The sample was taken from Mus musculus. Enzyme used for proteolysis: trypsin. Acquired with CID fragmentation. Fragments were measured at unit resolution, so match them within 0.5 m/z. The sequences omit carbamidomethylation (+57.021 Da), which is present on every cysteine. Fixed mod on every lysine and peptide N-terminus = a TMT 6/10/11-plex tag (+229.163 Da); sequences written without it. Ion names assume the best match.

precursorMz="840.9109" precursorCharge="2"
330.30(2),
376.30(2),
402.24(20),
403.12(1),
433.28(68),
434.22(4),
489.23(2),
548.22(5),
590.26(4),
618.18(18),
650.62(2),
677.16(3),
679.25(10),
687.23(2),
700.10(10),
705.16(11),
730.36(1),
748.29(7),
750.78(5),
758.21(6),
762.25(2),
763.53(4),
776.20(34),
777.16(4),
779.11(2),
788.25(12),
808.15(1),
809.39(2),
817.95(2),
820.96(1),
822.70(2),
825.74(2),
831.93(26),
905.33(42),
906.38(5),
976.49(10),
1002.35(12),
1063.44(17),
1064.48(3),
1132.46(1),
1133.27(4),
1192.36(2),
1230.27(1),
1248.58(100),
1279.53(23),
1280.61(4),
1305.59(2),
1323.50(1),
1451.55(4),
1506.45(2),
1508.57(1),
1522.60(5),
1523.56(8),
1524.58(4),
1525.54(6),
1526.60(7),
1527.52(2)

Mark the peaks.
402.24 -> b2, 403.12 -> b2 isotope, 433.28 -> y2, 434.22 -> y2 isotope, 489.23 -> b3, 548.22 -> y3, 590.26 -> a4, 618.18 -> b4, 677.16 -> a5, 679.25 -> y4, 687.23 -> b5-18, 705.16 -> b5, 748.29 -> a6, 758.21 -> b6-18, 776.20 -> b6, 777.16 -> b6 isotope, 831.93 -> precursor-18(2+), 905.33 -> y6, 906.38 -> y6 isotope, 976.49 -> y7, 1002.35 -> b8, 1063.44 -> y8, 1064.48 -> y8 isotope, 1133.27 -> b9, 1248.58 -> b10, 1279.53 -> y10, 1280.61 -> y10 isotope

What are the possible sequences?
GDSESAPEMDGK (prob. 99%)

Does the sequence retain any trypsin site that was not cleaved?
None were missed.

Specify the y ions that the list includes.
y2, y3, y4, y6, y7, y8 and y10.

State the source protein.
TP53-binding protein 1 (Tp53bp1, P70399), residues 963 to 974; it is shared, with other genes numbering 1.

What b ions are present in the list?
b2, b3, b4, b5, b6, b8, b9 and b10.